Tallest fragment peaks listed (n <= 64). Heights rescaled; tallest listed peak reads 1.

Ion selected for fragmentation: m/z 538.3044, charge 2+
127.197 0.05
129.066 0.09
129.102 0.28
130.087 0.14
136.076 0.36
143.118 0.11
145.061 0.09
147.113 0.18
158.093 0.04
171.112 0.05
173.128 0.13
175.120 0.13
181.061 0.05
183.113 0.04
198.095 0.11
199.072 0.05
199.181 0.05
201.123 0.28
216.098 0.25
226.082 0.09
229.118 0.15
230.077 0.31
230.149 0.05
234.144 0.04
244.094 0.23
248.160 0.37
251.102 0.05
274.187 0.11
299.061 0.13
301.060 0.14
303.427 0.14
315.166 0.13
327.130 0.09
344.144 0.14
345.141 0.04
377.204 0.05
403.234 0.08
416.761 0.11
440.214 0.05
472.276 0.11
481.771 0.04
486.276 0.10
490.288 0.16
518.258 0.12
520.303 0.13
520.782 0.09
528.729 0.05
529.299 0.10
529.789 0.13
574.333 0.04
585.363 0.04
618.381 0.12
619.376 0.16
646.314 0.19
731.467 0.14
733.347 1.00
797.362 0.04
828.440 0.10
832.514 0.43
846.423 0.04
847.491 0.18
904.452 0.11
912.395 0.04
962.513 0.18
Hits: {"NETLKIETK": "confident, 99%"}
Precursor error: +2.0 ppm; Explained intensity: 37%; Backbone bonds with an ion: 7 of 8; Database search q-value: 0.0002; Residues the ladder does not order: N1-E2
Fragment annotation: 129.10 [y1-H2O], 130.09 [y1-NH3], 147.11 [y1], 216.10 [a2], 226.08 [b2-H2O], 230.15 [y2-H2O], 244.09 [b2], 248.16 [y2], 327.13 [b3-H2O], 345.14 [b3], 377.20 [y3], 416.76 [y7^2], 440.21 [b4-H2O], 472.28 [y4-H2O], 490.29 [y4], 529.30 [parent-H2O^2], 529.79 [parent-NH3^2], 618.38 [y5], 731.47 [y6], 828.44 [b7], 832.51 [y7]

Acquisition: Proteolysis was carried out with trypsin. For these spectra the fragmentation method was HCD.